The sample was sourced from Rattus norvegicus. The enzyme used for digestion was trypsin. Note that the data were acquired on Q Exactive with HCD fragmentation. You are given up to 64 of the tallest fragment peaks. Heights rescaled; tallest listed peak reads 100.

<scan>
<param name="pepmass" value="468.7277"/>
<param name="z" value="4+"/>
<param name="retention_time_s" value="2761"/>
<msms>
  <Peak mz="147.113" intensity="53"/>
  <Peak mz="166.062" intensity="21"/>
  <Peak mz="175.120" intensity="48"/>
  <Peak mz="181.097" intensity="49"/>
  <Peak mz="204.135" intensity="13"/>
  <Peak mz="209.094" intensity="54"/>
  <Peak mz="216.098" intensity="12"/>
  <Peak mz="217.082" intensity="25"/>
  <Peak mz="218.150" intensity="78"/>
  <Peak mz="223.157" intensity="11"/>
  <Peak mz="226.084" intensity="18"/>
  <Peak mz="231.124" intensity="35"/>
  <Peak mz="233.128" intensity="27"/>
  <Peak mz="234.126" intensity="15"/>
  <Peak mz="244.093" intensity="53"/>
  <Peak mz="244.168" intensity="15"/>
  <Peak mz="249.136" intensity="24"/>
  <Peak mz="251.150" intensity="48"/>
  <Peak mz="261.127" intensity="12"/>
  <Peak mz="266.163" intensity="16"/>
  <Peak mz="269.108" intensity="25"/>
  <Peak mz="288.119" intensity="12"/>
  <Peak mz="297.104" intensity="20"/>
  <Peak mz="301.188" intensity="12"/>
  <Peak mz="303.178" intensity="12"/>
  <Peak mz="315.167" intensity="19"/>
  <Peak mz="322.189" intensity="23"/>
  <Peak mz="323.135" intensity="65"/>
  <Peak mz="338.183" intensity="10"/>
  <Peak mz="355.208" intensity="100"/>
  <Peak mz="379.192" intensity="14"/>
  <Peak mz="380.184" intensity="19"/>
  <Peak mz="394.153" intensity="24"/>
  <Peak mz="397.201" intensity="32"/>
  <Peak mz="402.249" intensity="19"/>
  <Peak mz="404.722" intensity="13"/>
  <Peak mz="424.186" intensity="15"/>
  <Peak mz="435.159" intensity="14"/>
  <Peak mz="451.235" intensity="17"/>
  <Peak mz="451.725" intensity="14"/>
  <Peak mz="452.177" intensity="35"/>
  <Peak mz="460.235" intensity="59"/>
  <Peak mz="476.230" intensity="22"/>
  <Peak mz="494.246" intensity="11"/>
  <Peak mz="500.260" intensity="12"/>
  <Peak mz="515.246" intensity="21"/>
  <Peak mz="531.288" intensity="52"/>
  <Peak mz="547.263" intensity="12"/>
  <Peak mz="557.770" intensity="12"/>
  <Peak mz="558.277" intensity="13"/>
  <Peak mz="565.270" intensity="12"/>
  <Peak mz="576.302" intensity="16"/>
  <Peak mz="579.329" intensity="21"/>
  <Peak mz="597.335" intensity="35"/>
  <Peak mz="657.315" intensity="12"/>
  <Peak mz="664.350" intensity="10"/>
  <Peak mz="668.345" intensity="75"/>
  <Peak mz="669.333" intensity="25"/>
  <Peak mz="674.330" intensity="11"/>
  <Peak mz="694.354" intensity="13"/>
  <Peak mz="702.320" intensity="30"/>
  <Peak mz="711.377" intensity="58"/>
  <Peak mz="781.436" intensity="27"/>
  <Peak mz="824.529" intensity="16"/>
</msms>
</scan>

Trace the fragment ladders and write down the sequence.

Neutral precursor mass: 1870.882 Da, from m/z 468.7277 at charge 4+.

We read the y series from the C-terminus, starting from water plus a proton (19.018):
y1 175.120: +156.102 = R
y2 303.178: +128.058 = Q
y3 402.249: +99.071 = V
y4 531.288: +129.039 = E
y5 668.345: +137.057 = H
y6 781.436: +113.091 = L/I
From: last y ion; to: whole peptide (MH+); difference: 1090.45 = an unassigned stretch

b series from the N-terminal end, starting value H+ (1.007):
b2 266.163: +265.156 = perhaps H + K (order unknown)
b3 397.201: +131.038 = M
b4 494.246: +97.045 = P
b5 657.315: +163.069 = Y

Between the cleavages of b 657.315 and y 781.436, by the precursor mass: 434.15 = an unassigned stretch

Result: <265.156>MPY<434.15>LHEVQR, incomplete where a mass is shown. L = Leu or Ile.

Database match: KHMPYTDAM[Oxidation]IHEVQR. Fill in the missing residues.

Gap 265.156 -> KH (265.154)
Gap 434.15 -> TDAM[Oxidation] (434.147)
Total: 1870.882 Da calculated, 1870.882 Da from the precursor.

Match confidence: 0.99
Labelled peaks:
175.120: y1
249.136: b2-NH3
266.163: b2
288.119: int TDA
303.178: y2
379.192: b3-H2O
397.201: b3
402.249: y3
435.159: int TDAM[Oxidation]
494.246: b4
500.260: y8++
531.288: y4
557.770: y9++
657.315: b5
668.345: y5
781.436: y6